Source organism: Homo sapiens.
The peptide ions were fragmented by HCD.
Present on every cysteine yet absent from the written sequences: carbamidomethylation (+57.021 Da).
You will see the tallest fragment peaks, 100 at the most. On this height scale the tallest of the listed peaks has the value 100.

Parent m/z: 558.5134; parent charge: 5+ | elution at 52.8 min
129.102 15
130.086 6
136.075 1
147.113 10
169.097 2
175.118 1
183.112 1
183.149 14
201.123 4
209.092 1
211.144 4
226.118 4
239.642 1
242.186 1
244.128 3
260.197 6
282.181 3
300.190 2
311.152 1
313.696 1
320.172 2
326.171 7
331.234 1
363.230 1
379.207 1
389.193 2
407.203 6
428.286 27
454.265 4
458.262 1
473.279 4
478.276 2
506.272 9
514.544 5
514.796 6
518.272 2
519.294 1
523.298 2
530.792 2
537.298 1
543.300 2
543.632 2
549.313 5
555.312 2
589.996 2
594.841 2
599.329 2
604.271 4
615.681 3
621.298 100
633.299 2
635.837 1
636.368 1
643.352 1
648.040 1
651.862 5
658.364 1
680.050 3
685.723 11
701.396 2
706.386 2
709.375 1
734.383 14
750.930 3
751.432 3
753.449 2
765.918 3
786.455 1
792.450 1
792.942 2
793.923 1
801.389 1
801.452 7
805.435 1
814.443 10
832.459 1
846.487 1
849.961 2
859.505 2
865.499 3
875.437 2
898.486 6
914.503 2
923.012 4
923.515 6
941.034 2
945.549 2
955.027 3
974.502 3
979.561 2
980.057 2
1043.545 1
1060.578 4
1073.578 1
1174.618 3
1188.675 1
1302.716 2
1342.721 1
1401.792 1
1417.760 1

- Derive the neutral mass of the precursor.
  The neutral mass is 2787.531 Da, from (m/z − 1.00728) × 5.

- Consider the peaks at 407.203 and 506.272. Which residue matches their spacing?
  The gap amounts to 99.069; the matching residue is valine (V) at residue mass 99.068.

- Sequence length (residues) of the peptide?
  It contains 24 residues.

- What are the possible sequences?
  #1 RYSVDIPLDKTVVNKDVFRDPALK	near certain

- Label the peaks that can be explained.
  {"129.102": "y1-H2O", "130.086": "y1-NH3", "136.075": "imm Y", "147.113": "y1", "169.097": "internal-PA", "183.112": "internal-TV-H2O", "183.149": "internal-IP-CO", "201.123": "internal-TV", "211.144": "internal-IP", "242.186": "y2-H2O", "244.128": "internal-DK", "260.197": "y2", "282.181": "internal-PAL", "300.190": "internal-TVV", "311.152": "b5^2", "320.172": "b2", "326.171": "internal-DIP", "331.234": "y3", "379.207": "a3", "389.193": "b3-H2O", "407.203": "b3", "428.286": "y4", "454.265": "internal-PLDK", "458.262": "internal-LDKT", "473.279": "y8^2", "478.276": "a4", "506.272": "b4", "518.272": "internal-DVFR", "530.792": "y9^2", "555.312": "internal-PLDKT", "594.841": "y10^2", "604.271": "b5-NH3", "615.681": "y16^3", "621.298": "b5", "635.837": "b11-H2O^2", "643.352": "y11-NH3^2", "651.862": "y11^2", "685.723": "y18^3", "701.396": "y12^2", "706.386": "a6", "734.383": "b6", "750.930": "y13^2", "751.432": "y13^2+i", "792.450": "y14-H2O^2", "792.942": "y14-NH3^2", "801.452": "y14^2", "846.487": "y7", "865.499": "y15^2", "914.503": "y16-NH3^2", "923.012": "y16^2", "923.515": "y16^2+i", "945.549": "y8", "979.561": "y17^2", "980.057": "y17^2+i", "1043.545": "y9-NH3", "1060.578": "y9", "1188.675": "y10", "1302.716": "y11", "1401.792": "y12"}

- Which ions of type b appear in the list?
  b2, b3, b4, b5 and b6.

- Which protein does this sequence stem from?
  Large ribosomal subunit protein eL27 (RPL27, P61353), residues 84 to 107.

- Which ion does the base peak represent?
  m/z 621.298 is due to b5, that is, the first 5 residues (RYSVD), charge 1+.

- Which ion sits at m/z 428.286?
  The signal at m/z 428.286 corresponds to y4, namely the last 4 residues (PALK), charge 1+.